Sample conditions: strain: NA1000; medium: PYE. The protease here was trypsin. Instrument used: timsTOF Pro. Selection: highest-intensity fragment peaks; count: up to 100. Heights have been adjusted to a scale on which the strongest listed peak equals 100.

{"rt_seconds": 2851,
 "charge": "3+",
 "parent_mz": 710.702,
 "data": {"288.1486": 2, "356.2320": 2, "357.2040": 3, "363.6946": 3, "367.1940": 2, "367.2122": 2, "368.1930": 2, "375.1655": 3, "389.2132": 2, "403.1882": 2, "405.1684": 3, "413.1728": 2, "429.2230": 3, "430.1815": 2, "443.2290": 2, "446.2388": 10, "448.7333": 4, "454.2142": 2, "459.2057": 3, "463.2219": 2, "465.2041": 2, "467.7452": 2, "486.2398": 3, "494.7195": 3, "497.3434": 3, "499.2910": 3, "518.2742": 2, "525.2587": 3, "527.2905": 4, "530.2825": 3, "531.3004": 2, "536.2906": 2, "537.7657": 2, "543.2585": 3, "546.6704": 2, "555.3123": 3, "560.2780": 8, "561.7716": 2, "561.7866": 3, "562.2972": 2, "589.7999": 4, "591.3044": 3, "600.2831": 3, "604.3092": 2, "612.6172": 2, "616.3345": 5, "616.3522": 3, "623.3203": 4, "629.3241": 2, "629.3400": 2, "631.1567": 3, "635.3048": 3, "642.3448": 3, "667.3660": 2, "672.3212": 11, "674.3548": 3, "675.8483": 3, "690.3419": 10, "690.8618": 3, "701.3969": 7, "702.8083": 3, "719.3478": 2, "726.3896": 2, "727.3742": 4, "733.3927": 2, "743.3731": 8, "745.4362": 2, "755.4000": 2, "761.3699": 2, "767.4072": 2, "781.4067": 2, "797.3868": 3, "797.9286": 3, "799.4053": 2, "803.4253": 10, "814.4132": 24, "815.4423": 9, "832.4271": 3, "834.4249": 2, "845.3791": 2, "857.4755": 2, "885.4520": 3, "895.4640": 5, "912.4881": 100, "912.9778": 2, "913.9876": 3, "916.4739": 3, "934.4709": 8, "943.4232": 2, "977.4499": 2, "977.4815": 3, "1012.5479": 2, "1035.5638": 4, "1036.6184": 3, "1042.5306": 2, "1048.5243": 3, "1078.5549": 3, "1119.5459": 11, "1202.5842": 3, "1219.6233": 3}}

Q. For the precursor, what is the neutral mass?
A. First m/z − 1.00728, then × 3: 2129.084 Da.

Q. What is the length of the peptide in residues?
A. Number of residues: 21.

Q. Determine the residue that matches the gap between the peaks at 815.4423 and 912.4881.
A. That is a gap of 97.0458, so it matches proline (P) (residue mass 97.0528).

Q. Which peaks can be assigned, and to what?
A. 363.6946 y7-H2O 2+; 389.2132 y3; 446.2388 y4; 616.3345 y6; 690.3419 b7; 726.3896 y7-H2O; 727.3742 y7-NH3; 803.4253 b8; 815.4423 y8; 895.4640 y9-NH3; 912.4881 y9; 912.9778 y18 2+; 916.4739 b9-H2O; 934.4709 b9; 1048.5243 b10; 1119.5459 b11

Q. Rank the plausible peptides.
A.
1. AAYPSTVLMNAVPAQVAGVDR 99%